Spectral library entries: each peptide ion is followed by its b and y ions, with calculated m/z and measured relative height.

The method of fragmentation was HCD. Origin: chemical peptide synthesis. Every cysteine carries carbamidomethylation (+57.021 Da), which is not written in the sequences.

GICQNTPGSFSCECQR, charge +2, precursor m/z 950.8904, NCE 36
171.1128	4	b2
175.1190	6	y1
303.1775	3	y2
331.1435	12	b3
463.2082	9	y3
592.2508	4	y4
614.2477	2	y10^2+
674.2927	2	b6
752.2814	8	y5
839.3135	19	y6
986.3818	14	y7
1073.4139	7	y8
1130.4353	16	y9
1227.4882	100	y10
1328.5358	11	y11
1442.5787	8	y12
1570.6373	1	y13

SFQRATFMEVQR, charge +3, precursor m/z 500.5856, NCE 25
175.1190	8	y1
201.6266	1	y3^2+
235.1077	9	b2
260.1373	1	b4^2+
295.6559	2	b5^2+
303.1775	12	y2
331.6682	12	y5^2+
346.1797	8	b6^2+
402.2459	33	y3
405.2024	4	y6^2+
419.7140	5	b7^2+
485.2342	3	b8^2+
519.2674	4	b4
531.2885	82	y4
549.7555	3	b9^2+
569.2953	11	y9^2+
590.3045	8	b5
633.3246	100	y10^2+
662.3290	54	y5
663.3190	15	b11^2+
691.3522	30	b6
706.8588	9	y11^2+
809.3975	19	y6
838.4206	42	b7
910.4451	1	y7
969.4611	6	b8
981.4822	1	y8
1098.5037	4	b9

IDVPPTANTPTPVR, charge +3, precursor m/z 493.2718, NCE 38
175.1190	92	y1
229.1183	100	b2
274.1874	25	y2
335.6978	17	y6^2+
371.2401	40	y3
569.3406	37	y5
575.8144	14	y11^2+
670.3882	21	y6
784.4312	11	y7

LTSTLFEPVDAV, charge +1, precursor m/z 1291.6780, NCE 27
215.1390	4	b2
302.1711	2	b3
304.1503	5	y3
403.2187	8	y4
500.2715	100	y5
516.3028	8	b5
629.3141	16	y6
663.3712	8	b6
776.3825	5	y7
792.4138	15	b7
889.4666	3	y8
988.5350	4	b9
990.5142	1	y9
1077.5463	1	y10
1103.5619	2	b10
1174.5990	4	b11

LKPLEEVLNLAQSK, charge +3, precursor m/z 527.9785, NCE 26
147.1128	10	y1
234.1448	13	y2
242.1863	20	b2
273.6659	5	y5^2+
330.6874	5	y6^2+
355.7078	10	b6^2+
362.2034	11	y3
387.2294	13	y7^2+
405.2420	13	b7^2+
433.2405	63	y4
461.7840	5	b8^2+
518.8055	11	b9^2+
546.3246	41	y5
575.3475	5	b10^2+
581.3657	4	b5
660.3675	100	y6
670.8746	39	y12^2+
710.4083	32	b6
734.9221	6	y13^2+
773.4516	32	y7
809.4767	53	b7
872.5200	5	y8
922.5608	10	b8
1036.6038	10	b9
1130.6052	2	y10

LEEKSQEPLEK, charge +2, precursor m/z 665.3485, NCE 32
147.1128	39	y1
243.1339	69	b2
276.1554	31	y2
372.1765	16	b3
389.2395	7	y3
422.7060	2	b7^2+
471.2324	13	b8^2+
479.7638	23	y8^2+
486.2922	100	y4
500.2715	6	b4
527.7744	3	b9^2+
544.2852	43	y9^2+
587.3035	9	b5
592.2957	1	b10^2+
608.8064	25	y10^2+
615.3348	16	y5
715.3621	6	b6
743.3934	15	y6
830.4254	92	y7
844.4047	28	b7
941.4575	9	b8
958.5204	31	y8
1054.5415	11	b9
1087.5630	38	y9
1183.5841	9	b10
1216.6056	6	y10

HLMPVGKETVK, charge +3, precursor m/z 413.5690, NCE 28
147.1128	100	y1
246.1812	7	y2
251.1503	50	b2
347.2289	13	y3
382.1907	77	b3
429.2582	24	y8^2+
446.7391	7	b8^2+
476.2715	21	y4
494.7784	17	y9^2+
497.2629	22	b9^2+
578.3119	10	b5
635.3334	8	b6
661.3879	81	y6
760.4564	9	y7
857.5091	13	y8